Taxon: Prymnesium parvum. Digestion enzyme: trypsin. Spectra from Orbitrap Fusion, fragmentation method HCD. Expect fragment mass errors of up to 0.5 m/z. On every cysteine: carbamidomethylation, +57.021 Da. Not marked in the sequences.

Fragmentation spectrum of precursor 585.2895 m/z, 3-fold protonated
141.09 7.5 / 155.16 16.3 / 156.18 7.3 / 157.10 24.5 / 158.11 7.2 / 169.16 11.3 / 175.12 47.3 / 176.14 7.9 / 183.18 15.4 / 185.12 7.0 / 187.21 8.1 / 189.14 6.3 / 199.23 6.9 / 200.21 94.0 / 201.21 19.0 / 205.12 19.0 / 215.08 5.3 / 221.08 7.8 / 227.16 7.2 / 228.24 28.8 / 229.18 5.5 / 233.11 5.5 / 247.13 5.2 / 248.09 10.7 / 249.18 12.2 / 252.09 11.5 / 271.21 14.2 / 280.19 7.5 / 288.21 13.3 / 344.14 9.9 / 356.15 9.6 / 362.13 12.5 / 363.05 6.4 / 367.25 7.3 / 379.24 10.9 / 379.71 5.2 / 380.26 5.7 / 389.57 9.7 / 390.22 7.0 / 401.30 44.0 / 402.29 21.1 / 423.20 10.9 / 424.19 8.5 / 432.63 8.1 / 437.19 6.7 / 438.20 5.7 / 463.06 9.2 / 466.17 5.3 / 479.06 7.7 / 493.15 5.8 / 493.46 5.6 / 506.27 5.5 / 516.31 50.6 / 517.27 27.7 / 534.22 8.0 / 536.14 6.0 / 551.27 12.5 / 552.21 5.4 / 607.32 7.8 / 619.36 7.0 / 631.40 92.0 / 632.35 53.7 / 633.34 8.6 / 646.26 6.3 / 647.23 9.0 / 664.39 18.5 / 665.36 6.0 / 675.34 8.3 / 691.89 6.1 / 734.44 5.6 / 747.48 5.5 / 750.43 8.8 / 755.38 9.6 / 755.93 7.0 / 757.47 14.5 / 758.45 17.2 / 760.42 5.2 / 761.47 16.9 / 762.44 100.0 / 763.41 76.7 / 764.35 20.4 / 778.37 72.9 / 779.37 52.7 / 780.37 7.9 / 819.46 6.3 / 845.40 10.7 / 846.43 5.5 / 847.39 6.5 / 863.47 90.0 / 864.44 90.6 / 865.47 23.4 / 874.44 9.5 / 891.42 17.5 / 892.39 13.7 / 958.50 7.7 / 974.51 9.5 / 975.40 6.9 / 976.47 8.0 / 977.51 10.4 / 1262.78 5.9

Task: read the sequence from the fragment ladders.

In neutral form, the 3+ precursor at m/z 585.2895 has a mass of 1752.847 Da.

Here is the y series, read from the C-terminus and starting from water plus a proton (19.018):
y1 175.12: +156.10 = R
y2 288.21: +113.09 = L/I
y3 401.30: +113.09 = L/I
y4 516.31: +115.01 = D
y5 631.40: +115.09 = D
y6 762.44: +131.04 = M
y7 863.47: +101.03 = T
y8 976.47: +113.00 = L/I
Mass difference, last y ion to MH+: 777.38 = an open gap

From a start of one proton (1.007), the b ions read from the N-terminal end:
b2 228.24: +227.23 = a gap that could be A + R, or K/Q + V, or L/I + N
b3 356.15: +127.91 = K/Q
b4 493.15: +137.00 = H
b5 607.32: +114.17 = N
b6 664.39: +57.07 = G
b7 778.37: +113.98 = N
b8 891.42: +113.05 = L/I

Sequence with mass gaps: <227.23>(K/Q)HNGNLTMDDLLR. L = Leu or Ile.

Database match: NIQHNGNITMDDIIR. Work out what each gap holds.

The gap of 227.23 is NI, calculated 227.127.
Whole peptide: calculated 1752.858 Da, measured 1752.847.

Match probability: 0.99
Fragment assignments:
- 157.10: y1-H2O
- 175.12: y1
- 200.21: a2
- 228.24: b2
- 247.13: b4++
- 271.21: y2-NH3
- 288.21: y2
- 356.15: b3
- 389.57: b7++
- 401.30: y3
- 423.20: y7-H2O++
- 432.63: y7++
- 493.15: b4
- 516.31: y4
- 607.32: b5
- 631.40: y5
- 646.26: b6-H2O
- 647.23: b6-NH3
- 664.39: b6
- 665.36: b6 M+1
- 760.42: b7-H2O
- 762.44: y6
- 778.37: b7
- 845.40: y7-H2O
- 863.47: y7
- 874.44: b8-NH3
- 891.42: b8
- 958.50: y8-H2O
- 974.51: b9-H2O
- 975.40: b9-H2O M+1
- 976.47: y8